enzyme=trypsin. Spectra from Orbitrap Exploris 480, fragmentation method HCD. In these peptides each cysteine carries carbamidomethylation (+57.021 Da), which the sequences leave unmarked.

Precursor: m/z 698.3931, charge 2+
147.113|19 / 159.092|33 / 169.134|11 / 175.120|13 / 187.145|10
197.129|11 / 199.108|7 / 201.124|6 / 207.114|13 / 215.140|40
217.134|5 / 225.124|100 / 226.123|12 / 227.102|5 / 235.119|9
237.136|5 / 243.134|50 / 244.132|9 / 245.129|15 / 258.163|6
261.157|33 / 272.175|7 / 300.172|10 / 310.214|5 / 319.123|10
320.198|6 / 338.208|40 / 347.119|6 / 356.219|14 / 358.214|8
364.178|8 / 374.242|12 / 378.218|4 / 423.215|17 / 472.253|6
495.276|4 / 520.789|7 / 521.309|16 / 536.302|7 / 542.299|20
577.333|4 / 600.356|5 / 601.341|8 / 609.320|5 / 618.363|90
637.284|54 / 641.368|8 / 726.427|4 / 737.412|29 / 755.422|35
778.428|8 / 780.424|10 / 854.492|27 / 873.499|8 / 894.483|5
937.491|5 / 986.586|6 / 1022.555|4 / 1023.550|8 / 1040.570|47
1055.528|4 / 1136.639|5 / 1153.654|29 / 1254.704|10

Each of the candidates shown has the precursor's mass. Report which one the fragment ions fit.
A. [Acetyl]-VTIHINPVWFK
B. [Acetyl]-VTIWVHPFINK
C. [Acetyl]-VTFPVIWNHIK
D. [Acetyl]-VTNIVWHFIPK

B ([Acetyl]-VTIWVHPFINK). Looking at matched b and y ions, we get 8 for A, 19 for B, 5 for C and 7 for D.

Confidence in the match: highly likely, 90%
Fragment assignments: 147.113 is y(1); 159.092 is imm W; 215.140 is a(2); 217.134 is int. PF-CO; 225.124 is b(2)-H2O; 235.119 is int. HP; 237.136 is int. VH; 243.134 is b(2); 244.132 is y(2)-NH3; 245.129 is int. PF; 261.157 is y(2); 272.175 is int. IW-CO; 300.172 is int. IW; 338.208 is b(3)-H2O; 356.219 is b(3); 358.214 is int. PFI; 374.242 is y(3); 378.218 is y(6)++; 423.215 is int. WVH; 472.253 is int. PFIN; 495.276 is int. HPFI; 520.789 is y(8)++; 521.309 is y(4); 536.302 is int. IWVH; 542.299 is b(4); 577.333 is y(9)++; 601.341 is y(5)-NH3; 618.363 is y(5); 641.368 is b(5); 755.422 is y(6); 778.428 is b(6); 854.492 is y(7); 1022.555 is b(8); 1023.550 is y(8)-NH3; 1040.570 is y(8); 1136.639 is y(9)-NH3; 1153.654 is y(9); 1254.704 is y(10)